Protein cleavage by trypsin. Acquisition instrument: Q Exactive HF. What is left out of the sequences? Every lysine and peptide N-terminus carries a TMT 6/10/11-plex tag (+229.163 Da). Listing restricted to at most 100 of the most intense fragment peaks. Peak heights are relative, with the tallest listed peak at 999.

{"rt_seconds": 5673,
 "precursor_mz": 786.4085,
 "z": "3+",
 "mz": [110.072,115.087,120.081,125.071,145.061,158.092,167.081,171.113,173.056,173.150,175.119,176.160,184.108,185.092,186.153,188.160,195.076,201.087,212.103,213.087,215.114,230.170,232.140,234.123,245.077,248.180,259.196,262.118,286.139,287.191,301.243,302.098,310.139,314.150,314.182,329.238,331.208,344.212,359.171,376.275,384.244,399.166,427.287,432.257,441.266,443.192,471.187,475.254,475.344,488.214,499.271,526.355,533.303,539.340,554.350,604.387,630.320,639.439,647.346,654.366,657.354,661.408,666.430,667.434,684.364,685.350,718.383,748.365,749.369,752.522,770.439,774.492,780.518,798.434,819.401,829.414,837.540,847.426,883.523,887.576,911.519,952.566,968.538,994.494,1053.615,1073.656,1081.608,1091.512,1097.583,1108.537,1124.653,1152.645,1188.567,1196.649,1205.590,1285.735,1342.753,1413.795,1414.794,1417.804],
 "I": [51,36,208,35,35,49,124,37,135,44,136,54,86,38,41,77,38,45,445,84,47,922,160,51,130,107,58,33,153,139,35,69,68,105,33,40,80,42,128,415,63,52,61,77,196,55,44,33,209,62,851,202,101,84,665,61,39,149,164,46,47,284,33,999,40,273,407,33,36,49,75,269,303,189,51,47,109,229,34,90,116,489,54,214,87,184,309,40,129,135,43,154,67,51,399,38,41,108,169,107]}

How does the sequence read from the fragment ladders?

The precursor m/z of 786.4085 at charge 3+ translates to a neutral mass of 2356.204 Da.

y ladder, starting at 19.018 for water plus a proton, read from the C-terminus:
y1 175.119: +156.101 = R
y2 232.140: +57.021 = G
y3 331.208: +99.068 = V
y4 432.257: +101.049 = T
y5 533.303: +101.046 = T
y6 647.346: +114.043 = N
y7 718.383: +71.037 = A
y8 847.426: +129.043 = E
y9 994.494: +147.068 = F
y10 1108.537: +114.043 = N
y11 1205.590: +97.053 = P
Difference between MH+ and the last y ion: 1151.62 = a stretch that the mass alone does not identify

Here is the b series, read from the N-terminus and starting from a proton (1.007):
b2 384.244: +383.237 = possibly G + P, after taking off the terminal +229.16 (order not shown)
b3 441.266: +57.022 = G
b4 554.350: +113.084 = L/I
b5 667.434: +113.084 = L/I
b6 780.518: +113.084 = L/I
b7 837.540: +57.022 = G
b8 952.566: +115.026 = D
b9 1081.608: +129.042 = E
b10 1152.645: +71.037 = A

That gives [gap 383.237]GLLLGDEAPNFEANTTVGR; these steps do not settle the rest. Read L as L or I.

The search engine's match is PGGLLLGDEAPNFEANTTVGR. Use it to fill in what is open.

[TMT6plex]-PG accounts for the 383.237 gap (calc. 383.237).
Total: 2356.223 Da calculated, 2356.204 Da from the precursor.

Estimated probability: 98%
Peak labels:
y1 +R 175.119
y2 +G 232.140
y3 +V 331.208
y4 +T 432.257
y5 +T 533.303
y6 +N 647.346
y7 +A 718.383
y8 +E 847.426
y9 +F 994.494
y10 +N 1108.537
y11 +P 1205.590
b2 +PG 384.244
b3 +G 441.266
b4 +L 554.350
b5 +L 667.434
b6 +L 780.518
b7 +G 837.540
b8 +D 952.566
b9 +E 1081.608
b10 +A 1152.645
y1-NH3 158.092
y2-NH3 215.114
y3-NH3 314.182
y6-NH3 630.320
y8-H2O 829.414
y10-NH3 1091.512
y11-NH3 1188.567
a4 526.355
a5 639.439
a6 752.522
a9 1053.615
a10 1124.653
GD-CO internal 145.061
GL internal 171.113
GD internal 173.056
PN-CO internal 184.108
EA internal 201.087
PN internal 212.103
NF-CO internal 234.123
DE internal 245.077
NF internal 262.118
LGD internal 286.139
GDE internal 302.098
PNF internal 359.171
PNFE internal 488.214
Imm-F 120.081
cleaved tag 230.170
Probably mixed in: GPDWILGEVK (2+), giving y1 376.275, y2 475.344, b3 499.271, y3 604.387, y4 661.408, b4 685.350, y5 774.492, b5 798.434, y6 887.576, b6 911.519, b7 968.538, y7 1073.656, b8 1097.583, b9 1196.649, y9 1285.735